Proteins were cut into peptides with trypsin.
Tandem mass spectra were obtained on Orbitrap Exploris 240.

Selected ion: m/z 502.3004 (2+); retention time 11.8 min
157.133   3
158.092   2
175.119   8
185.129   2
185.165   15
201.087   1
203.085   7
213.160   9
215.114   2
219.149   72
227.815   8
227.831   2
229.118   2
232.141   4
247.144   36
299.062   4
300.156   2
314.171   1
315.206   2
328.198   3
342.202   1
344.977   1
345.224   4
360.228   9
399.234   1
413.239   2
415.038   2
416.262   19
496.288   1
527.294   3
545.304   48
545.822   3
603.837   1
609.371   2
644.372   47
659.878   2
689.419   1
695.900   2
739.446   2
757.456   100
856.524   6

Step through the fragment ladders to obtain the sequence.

Since the precursor at m/z 502.3004 has charge 2+, its neutral mass is 1002.586 Da.

The y series goes from the C-terminus, and its starting value is water plus a proton (19.018):
y1 175.119: +156.101 = R
y2 232.141: +57.022 = G
y3 345.224: +113.083 = L/I
y4 416.262: +71.038 = A
y5 545.304: +129.042 = E
y6 644.372: +99.068 = V
y7 757.456: +113.084 = L/I
y8 856.524: +99.068 = V
Gap from the last y ion to MH+: 147.07 = F

Here is the b series, read from the N-terminus and starting from a proton (1.007):
b2 247.144: +246.137 = perhaps F + V (order unknown)
b3 360.228: +113.084 = L/I

Record: peptide FVLVEALGR, matched; mass 1002.586 Da, calculated. The ladders do not distinguish L from I.

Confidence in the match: 0.99
Peak identities:
| m/z | ion |
|---|---|
| 175.119 | y1 +R |
| 232.141 | y2 +G |
| 345.224 | y3 +L |
| 416.262 | y4 +A |
| 545.304 | y5 +E |
| 644.372 | y6 +V |
| 757.456 | y7 +L |
| 856.524 | y8 +V |
| 247.144 | b2 +FV |
| 360.228 | b3 +L |
| 158.092 | y1-NH3 |
| 215.114 | y2-NH3 |
| 328.198 | y3-NH3 |
| 399.234 | y4-NH3 |
| 527.294 | y5-H2O |
| 739.446 | y7-H2O |
| 219.149 | a2 |
| 157.133 | int. AL-CO |
| 185.129 | int. AL |
| 185.165 | int. VL-CO |
| 201.087 | int. EA |
| 213.160 | int. VL |
| 229.118 | int. VE |
| 300.156 | int. VEA |
| 314.171 | int. EAL |
| 342.202 | int. LVE |
| 413.239 | int. LVEA |